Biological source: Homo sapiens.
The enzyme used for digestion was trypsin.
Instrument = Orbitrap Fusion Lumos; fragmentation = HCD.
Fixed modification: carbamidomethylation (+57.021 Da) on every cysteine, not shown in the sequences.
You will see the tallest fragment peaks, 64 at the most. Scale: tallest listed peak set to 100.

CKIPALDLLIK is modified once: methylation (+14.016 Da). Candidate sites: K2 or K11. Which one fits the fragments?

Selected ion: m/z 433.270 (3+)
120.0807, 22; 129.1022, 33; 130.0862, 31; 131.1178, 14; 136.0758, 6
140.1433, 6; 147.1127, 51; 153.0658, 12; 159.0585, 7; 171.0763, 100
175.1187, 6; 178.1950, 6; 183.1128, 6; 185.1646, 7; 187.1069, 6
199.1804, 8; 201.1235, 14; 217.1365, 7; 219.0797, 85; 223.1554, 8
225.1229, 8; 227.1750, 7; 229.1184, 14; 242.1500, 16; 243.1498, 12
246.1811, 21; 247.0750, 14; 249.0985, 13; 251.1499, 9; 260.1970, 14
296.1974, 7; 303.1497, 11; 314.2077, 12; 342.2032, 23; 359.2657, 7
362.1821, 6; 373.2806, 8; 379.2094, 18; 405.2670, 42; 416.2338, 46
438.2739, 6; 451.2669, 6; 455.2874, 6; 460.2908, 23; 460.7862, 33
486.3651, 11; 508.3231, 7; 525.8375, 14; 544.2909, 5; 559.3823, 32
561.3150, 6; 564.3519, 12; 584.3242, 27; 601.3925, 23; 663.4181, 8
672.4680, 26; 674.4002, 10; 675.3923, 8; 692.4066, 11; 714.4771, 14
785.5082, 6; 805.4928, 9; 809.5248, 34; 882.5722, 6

There is a fit between y1 at 147.1127, b3 at 416.2338 and b5 at 584.3242 and K2, and none between y1 at 147.1127, b3 at 416.2338 and b5 at 584.3242 and K11. The site is K2: CK(+14.02)IPALDLLIK.

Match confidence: 90%
Peaks accounted for:
147.11: y1 +K
260.20: y2 +I
373.28: y3 +L
486.37: y4 +L
601.39: y5 +D
714.48: y6 +L
785.51: y7 +A
882.57: y8 +P
303.15: b2 +CK(+14.02)
416.23: b3 +I
584.32: b5 +PA
129.10: y1-H2O
130.09: y1-NH3
342.20: int. LDL
455.29: int. LDLL